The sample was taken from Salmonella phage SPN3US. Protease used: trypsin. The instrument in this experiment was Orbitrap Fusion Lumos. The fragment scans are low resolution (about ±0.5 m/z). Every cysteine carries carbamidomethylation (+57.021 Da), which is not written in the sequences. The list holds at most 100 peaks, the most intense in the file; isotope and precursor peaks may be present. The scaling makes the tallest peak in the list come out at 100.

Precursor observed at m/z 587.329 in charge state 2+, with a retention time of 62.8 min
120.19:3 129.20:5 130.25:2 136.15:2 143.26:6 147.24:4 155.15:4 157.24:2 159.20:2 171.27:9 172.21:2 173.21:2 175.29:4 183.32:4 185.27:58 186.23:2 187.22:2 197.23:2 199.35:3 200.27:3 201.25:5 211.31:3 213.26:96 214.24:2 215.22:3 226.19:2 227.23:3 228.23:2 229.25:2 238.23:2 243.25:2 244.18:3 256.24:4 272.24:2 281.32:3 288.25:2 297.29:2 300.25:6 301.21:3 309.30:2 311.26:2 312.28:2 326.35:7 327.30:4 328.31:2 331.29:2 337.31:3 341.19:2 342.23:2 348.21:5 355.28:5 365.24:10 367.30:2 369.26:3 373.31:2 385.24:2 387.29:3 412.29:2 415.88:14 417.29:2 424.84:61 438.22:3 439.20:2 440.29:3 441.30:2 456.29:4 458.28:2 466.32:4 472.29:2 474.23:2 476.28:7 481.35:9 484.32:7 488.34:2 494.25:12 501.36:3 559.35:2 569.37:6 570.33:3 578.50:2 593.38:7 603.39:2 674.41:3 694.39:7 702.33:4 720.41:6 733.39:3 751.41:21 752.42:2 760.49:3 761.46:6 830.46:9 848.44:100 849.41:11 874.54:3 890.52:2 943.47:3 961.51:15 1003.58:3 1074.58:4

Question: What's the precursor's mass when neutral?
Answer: The calculation (m/z − 1.00728) × 2 returns 1172.643 Da.

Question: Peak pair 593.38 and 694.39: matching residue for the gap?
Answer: Observed 101.01, residue mass 101.05, matched to threonine (T).

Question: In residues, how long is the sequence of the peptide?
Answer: 10 residues in total.

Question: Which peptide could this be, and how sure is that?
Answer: VLLPGTVEW[Dioxidation]K
Confidence: 90%
Could also be: none in contention

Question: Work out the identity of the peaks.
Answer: 848.44 = y7 | 213.26 = b2 | 424.84 = y7++ | 185.27 = a2 | 751.41 = y6 | 961.51 = y8 | 415.88 = y7-H2O++ | 494.25 = y3 | 849.41 = y7 13C | 365.24 = y2 | 481.35 = y8++ | 830.46 = y7-H2O | 593.38 = y4 | 694.39 = y5 | 326.35 = b3 | 476.28 = y3-H2O | 1074.58 = y9 | 147.24 = y1 | 733.39 = y6-H2O | 752.42 = y6 13C

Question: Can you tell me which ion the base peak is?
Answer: mz=848.44; ion=y7; description=the last 7 residues (PGTVEWK), charge 1+

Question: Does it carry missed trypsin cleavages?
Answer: No.

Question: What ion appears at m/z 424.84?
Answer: At m/z 424.84: y7++, corresponding to the last 7 residues (PGTVEWK), charge 2+.

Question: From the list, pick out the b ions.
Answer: b2 and b3.